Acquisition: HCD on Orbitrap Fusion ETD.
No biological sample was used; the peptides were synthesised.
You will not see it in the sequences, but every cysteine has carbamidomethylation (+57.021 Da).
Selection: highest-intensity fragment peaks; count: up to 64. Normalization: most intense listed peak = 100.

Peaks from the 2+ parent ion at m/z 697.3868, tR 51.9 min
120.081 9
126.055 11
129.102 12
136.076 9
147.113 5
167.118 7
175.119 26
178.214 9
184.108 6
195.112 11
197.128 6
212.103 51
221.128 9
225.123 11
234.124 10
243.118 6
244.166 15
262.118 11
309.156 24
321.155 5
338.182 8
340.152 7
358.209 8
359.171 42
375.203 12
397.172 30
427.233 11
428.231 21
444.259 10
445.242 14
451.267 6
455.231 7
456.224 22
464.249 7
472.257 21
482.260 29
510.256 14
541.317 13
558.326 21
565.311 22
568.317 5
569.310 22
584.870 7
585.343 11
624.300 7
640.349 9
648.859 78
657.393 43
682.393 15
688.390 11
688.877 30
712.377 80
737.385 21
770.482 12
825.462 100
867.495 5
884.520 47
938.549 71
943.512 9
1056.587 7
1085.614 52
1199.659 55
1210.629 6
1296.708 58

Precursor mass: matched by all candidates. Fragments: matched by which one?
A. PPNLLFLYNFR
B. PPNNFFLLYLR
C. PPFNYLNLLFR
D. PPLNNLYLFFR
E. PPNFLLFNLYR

Answer E: PPNFLLFNLYR.

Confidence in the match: secure, 99%
Ion assignments: 120.081 is Imm-F; 136.076 is Imm-Y; 167.118 is a2; 175.119 is y1; 184.108 is internal-PN-CO; 195.112 is b2; 212.103 is internal-PN; 234.124 is internal-NF-CO; 262.118 is internal-NF; 309.156 is b3; 321.155 is y2-NH3; 338.182 is y2; 359.171 is internal-PNF; 375.203 is internal-NFL; 428.231 is a4; 451.267 is y3; 456.224 is b4; 472.257 is internal-PNFL; 541.317 is a5; 565.311 is y4; 569.310 is b5; 585.343 is internal-PNFLL; 640.349 is y10-NH3²⁺; 648.859 is y10²⁺; 682.393 is b6; 688.877 is prec-NH3²⁺; 712.377 is y5; 825.462 is y6; 938.549 is y7; 943.512 is b8; 1056.587 is b9; 1085.614 is y8; 1199.659 is y9; 1296.708 is y10